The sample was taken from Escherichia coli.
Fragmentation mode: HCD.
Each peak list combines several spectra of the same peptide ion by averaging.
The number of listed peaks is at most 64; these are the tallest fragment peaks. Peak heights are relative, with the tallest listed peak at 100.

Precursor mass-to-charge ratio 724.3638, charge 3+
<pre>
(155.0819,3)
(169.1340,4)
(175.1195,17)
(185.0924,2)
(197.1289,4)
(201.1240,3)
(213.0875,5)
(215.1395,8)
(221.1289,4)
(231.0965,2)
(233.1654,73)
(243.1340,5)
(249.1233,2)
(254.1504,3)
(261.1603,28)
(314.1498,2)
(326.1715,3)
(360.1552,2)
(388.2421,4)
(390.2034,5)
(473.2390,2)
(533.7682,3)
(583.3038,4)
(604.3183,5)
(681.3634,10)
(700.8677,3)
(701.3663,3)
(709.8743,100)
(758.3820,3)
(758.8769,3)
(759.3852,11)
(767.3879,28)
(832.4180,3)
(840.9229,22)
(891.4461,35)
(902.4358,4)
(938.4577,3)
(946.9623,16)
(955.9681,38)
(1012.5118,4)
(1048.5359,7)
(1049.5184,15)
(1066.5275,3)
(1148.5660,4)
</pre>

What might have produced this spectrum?
FLETFDGPVVFSVESEGRR
Certainty: very high, 99%
Close rivals: none found

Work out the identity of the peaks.
ion	m/z
y13++	709.8743
a2	233.1654
y17++	955.9681
y16++	891.4461
b2	261.1603
y14++	767.3879
y15++	840.9229
y1	175.1195
y17-H2O++	946.9623
y12++	681.3634
int. LE-CO	215.1395
int. LE	243.1340
int. ET-H2O	213.0875
y5	604.3183
b3	390.2034
y3	388.2421
y18++	1012.5118
int. PV	197.1289
int. TF-CO	221.1289
y10++	583.3038
int. PV-CO	169.1340
y8-NH3	902.4358
y10-NH3	1148.5660
y13-NH3++	701.3663
y13-H2O++	700.8677
int. GPV	254.1504
int. GP	155.0819
y9++	533.7682
y9	1066.5275
y14-NH3++	758.8769
y14-H2O++	758.3820
int. ET	231.0965
b4-H2O	473.2390
int. TF	249.1233